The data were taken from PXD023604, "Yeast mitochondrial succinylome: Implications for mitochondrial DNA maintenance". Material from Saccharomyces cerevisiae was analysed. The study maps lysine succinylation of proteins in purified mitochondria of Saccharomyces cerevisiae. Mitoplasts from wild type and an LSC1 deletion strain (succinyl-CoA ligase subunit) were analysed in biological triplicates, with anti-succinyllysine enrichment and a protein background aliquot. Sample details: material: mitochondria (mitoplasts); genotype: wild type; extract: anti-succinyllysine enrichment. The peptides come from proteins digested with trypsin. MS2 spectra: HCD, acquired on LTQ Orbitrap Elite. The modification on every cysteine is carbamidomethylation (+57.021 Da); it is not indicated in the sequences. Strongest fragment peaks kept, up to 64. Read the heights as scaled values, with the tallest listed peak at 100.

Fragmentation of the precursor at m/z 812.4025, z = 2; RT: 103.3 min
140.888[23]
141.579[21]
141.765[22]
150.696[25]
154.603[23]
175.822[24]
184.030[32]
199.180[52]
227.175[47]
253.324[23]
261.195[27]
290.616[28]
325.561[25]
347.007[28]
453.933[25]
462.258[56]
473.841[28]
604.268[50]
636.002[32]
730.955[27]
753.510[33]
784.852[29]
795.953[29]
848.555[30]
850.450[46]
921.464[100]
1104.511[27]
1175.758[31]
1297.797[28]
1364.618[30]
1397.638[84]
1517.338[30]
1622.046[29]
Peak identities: 462.258 [y3 +K(+100.02)SK]; 850.450 [y6 +QM(+15.99)I]; 921.464 [y7 +A]; 1397.638 [y11]; 227.175 [b2 +LI]; 604.268 [b5 +DDM(+15.99)]; 199.180 [a2]
Likeliest peptide: LIDDM(+15.99)VAQM(+15.99)IK(+100.02)SK, probability 0.80